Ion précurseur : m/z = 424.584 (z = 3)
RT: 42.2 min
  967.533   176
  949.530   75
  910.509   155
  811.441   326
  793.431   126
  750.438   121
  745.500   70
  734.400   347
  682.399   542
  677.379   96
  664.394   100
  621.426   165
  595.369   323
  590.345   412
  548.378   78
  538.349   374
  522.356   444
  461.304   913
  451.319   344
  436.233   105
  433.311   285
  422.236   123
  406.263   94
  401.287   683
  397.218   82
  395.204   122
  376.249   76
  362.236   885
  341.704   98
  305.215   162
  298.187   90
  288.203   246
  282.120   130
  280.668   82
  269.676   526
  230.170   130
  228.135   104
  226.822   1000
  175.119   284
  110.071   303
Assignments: y_1 +R = 175.119, y_2 +L = 288.203, y_3 +L = 401.287, y_4 +H = 538.349, y_4²⁺ = 269.676, y_5 +G = 595.369, y_5²⁺ = 298.187, y_6 +S = 682.399, y_6²⁺ = 341.704, y_7 +E = 811.441, y_8 +V = 910.509, b_1 +(tmtpro)-G = 362.236, b_2 +V = 461.304, b_3 +E = 590.345, b_4 +S = 677.379, b_5 +G = 734.400, b_6²⁺ +H = 436.233, y_6-H2O = 664.394, y_7-H2O = 793.431, y_7-H2O²⁺ = 397.218, a_2 = 433.311, int(SGH) = 282.120, int(SGHL) = 395.204, immonium H = 110.071, tag ion = 305.215
Rank 1: (tmtpro)-GVESGHLLR
Confidence: 0.99
Calculated monoisotopic mass: 1270.7318 Da | Share of listed intensity explained: 71% | Bonds covered: 8 of 8 | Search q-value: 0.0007 | From protein: SMC-Scp complex subunit ScpB (Bd1977, Q6MLN0) | Position in protein: 213-221 | Taxon: Bdellovibrio bacteriovorus | Residues the ladder does not order: none

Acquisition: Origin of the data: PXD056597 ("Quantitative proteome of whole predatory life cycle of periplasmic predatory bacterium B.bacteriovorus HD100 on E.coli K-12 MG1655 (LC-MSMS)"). Biological source: Bdellovibrio bacteriovorus HD100. Sample conditions: strain: HD100 and K-12 MG1655; material: cell pellet; genotype: wild type; medium: Ca/HEPES buffer. Digestion was done with trypsin. Spectra were acquired on Orbitrap Fusion Lumos.